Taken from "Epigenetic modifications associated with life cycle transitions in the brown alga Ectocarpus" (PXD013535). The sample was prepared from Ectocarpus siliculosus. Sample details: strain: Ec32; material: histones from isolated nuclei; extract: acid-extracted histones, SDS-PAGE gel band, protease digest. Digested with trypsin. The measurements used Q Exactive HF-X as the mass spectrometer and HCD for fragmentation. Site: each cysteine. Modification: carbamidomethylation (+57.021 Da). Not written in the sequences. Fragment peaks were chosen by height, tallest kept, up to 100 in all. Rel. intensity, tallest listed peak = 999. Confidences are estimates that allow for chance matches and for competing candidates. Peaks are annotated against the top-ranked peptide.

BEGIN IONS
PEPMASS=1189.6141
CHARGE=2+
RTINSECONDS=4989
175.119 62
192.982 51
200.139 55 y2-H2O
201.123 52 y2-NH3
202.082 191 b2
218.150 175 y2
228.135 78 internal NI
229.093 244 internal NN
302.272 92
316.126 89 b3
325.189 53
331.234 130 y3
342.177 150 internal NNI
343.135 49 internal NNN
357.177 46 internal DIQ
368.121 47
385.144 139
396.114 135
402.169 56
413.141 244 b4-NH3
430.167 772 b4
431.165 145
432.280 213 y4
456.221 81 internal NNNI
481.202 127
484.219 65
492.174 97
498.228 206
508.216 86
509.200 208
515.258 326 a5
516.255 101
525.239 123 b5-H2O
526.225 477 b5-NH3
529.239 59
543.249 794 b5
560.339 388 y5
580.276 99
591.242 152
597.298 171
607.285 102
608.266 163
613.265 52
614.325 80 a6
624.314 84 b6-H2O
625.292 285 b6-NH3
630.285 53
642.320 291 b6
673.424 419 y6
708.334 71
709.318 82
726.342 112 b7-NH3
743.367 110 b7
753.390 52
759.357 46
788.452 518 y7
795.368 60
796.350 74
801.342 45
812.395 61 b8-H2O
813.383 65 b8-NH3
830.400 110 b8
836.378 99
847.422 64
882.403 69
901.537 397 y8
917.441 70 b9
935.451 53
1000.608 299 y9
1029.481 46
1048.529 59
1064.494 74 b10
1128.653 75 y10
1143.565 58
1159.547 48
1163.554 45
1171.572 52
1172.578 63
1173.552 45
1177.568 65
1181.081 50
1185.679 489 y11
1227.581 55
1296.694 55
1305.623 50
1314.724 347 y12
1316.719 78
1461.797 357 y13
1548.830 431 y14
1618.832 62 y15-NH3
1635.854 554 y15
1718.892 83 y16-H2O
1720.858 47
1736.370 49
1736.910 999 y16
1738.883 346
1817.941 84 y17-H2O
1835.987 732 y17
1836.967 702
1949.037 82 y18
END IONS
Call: SNNNIVTSSFEGQVIDIQTLAK
Chance of being right: 99%
Modified residues: none
Molecular formula: C102H168N28O37
Monoisotopic mass: 2377.2125 Da
Precursor mass error: +0.5 ppm
From protein: Cytochrome f (petA, D1J7B1)
Residues: 197-218
Organism: Ectocarpus siliculosus
Neutral mass: 2377.214 Da